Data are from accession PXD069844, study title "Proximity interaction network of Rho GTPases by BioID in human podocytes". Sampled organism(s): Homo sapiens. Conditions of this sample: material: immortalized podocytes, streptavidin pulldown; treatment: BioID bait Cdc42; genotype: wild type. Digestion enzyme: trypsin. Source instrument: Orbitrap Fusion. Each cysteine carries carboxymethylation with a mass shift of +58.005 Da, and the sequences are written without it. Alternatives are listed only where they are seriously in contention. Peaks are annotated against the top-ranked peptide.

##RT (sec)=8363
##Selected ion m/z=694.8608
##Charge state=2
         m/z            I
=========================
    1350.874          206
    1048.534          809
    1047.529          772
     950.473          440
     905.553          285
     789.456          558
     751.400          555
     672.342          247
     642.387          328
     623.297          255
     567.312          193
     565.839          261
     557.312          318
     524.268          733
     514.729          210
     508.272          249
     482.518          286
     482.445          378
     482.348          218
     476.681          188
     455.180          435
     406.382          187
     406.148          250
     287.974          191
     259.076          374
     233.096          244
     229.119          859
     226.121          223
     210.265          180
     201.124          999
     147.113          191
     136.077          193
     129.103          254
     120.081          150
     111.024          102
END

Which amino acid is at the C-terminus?
Lysine [K].

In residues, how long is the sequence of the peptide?
12 residues in total.

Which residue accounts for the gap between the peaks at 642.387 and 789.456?
Gap: 147.069 | Match: phenylalanine (F) | Residue mass: 147.068

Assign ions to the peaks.
- y1, 147.113
- y6, 642.387
- y7, 789.456
- y8, 950.473
- y9, 1047.529
- y9^2+, 524.268
- b2, 229.119
- y1-H2O, 129.103
- a2, 201.124
- PC internal, 259.076
- PCF internal, 406.148
- imm F, 120.081
- y9 13C, 1048.534

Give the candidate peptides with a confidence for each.
DLLPCFPEGLVK [very strong, 99%]

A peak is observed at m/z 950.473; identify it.
m/z 950.473 is due to y8, that is, the last 8 residues (CFPEGLVK), charge 1+.